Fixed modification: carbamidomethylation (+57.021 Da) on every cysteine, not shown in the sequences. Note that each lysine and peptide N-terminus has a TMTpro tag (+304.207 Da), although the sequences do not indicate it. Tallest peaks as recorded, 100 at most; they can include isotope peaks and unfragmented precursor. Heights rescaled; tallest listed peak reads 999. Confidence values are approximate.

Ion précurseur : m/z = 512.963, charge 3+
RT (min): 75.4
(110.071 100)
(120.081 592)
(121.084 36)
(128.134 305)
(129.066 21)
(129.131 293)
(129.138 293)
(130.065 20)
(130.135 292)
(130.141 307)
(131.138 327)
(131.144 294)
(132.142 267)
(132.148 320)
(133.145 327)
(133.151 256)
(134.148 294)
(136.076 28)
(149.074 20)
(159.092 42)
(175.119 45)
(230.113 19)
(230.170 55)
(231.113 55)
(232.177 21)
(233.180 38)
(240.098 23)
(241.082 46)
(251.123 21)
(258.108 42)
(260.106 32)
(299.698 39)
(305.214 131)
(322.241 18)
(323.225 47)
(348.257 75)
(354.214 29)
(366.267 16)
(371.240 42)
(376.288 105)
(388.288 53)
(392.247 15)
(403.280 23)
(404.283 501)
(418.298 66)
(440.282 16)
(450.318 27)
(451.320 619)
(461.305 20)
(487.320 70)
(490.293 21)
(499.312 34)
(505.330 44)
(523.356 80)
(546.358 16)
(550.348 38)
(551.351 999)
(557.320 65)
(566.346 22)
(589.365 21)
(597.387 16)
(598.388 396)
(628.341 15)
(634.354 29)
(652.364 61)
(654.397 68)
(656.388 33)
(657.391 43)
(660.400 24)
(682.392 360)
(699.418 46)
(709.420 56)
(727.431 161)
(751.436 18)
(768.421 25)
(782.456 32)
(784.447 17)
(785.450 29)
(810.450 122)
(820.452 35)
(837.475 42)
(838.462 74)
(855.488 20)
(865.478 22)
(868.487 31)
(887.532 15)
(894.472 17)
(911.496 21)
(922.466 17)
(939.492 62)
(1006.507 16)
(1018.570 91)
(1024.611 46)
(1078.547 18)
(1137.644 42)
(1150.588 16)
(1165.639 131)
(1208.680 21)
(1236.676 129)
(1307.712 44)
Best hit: VFMQEFK
ID confidence: 0.99
Backbone bonds with an ion: 6 of 6
Protein match: Actin-related protein 2/3 complex subunit 2 (Arpc2, P85970)
Location: 180-186
Organism: Rattus norvegicus
Stretches of unproven order: none
Fragment ions:
- immonium F, 120.081
- immonium F+i, 121.084
- reporter ion, 128.134
- reporter ion, 129.131
- reporter ion, 129.138
- reporter ion, 130.135
- reporter ion, 130.141
- reporter ion, 131.138
- reporter ion, 131.144
- reporter ion, 132.142
- reporter ion, 132.148
- reporter ion, 133.145
- reporter ion, 133.151
- reporter ion, 134.148
- internal QE-CO, 230.113
- internal QE-H2O, 240.098
- internal QE, 258.108
- internal MQ, 260.106
- y2^2, 299.698
- cleaved tag, 305.214
- a1, 376.288
- b1, 404.283
- y1, 451.320
- a2, 523.356
- b2, 551.351
- y2, 598.388
- a3, 654.397
- b3, 682.392
- y3-H2O, 709.420
- y3, 727.431
- a4, 782.456
- b4, 810.450
- y4-H2O, 837.475
- y4-NH3, 838.462
- y4, 855.488
- a5, 911.496
- b5-NH3, 922.466
- b5, 939.492

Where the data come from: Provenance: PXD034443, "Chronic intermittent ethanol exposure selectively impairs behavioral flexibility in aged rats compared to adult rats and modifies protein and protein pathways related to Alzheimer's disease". Organism(s): Rattus norvegicus. Recorded for this sample: material: hippocampus; time: aged (70 weeks old at start); tmt mix: ethanol gavage and water gavage rats; fraction: 5. Proteolysis was carried out with trypsin. Measurements were performed with Q Exactive HF as the instrument.